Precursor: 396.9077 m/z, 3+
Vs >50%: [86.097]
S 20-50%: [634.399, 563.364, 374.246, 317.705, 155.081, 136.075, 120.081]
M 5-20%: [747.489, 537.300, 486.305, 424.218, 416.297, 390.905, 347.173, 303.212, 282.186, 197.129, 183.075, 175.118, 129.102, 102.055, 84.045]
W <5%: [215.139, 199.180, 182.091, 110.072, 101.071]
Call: QAEILAFIKR
Reliability: near certain
Mods: none | Chemical formula: C55H93N15O14 | Theoretical neutral mass: 1187.7026 Da | Explained intensity: 83% | From protein: LexA repressor 1 (lexA1, P0A153) | Position in protein: 8-17 | Observed mass: 1187.701 Da | Residues whose order the peaks leave open: Q1-I4
Labelled peaks:
86.097  imm(L/I)
120.081  imm(F)
563.364  y4
634.399  y5
317.705  y5 2+
374.246  y6 2+
84.045  imm(E-H2O)
390.905  p-H2O 3+
416.297  y3
175.118  y1
424.218  b4-H2O
282.186  y4 2+
102.055  imm(E)
747.489  y6
303.212  y2
486.305  y8-H2O 2+
183.075  b2-NH3
537.300  b5-H2O
182.091  b2-H2O
101.071  a1

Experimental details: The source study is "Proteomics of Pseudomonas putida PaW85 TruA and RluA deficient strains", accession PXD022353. Sampled organism(s): Pseudomonas putida KT2440. Sample details: strain: PaW85 (KT2440 isogenic); material: whole cells; genotype: wild type; medium: M9 glucose + casamino acids; time: mid-log phase. Protease for the digest: trypsin. Acquisition instrument: LTQ Orbitrap XL.